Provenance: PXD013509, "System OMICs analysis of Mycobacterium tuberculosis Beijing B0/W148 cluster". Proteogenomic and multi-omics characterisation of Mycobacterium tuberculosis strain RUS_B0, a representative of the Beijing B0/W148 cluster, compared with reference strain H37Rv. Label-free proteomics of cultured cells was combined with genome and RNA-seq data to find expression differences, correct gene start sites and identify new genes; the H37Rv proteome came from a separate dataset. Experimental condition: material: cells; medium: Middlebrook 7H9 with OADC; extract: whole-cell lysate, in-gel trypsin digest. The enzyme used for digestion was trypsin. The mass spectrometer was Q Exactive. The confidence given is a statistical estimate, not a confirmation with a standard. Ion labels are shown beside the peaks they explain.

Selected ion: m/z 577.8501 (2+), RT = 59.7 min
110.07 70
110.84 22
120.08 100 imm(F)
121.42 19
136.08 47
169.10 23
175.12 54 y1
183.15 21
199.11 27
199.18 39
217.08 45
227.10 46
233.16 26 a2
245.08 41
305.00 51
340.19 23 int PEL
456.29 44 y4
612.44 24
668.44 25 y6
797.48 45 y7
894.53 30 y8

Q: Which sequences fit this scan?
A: IFPELVPALR
Match probability: 99%

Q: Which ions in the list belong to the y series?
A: y1, y4, y6, y7 and y8.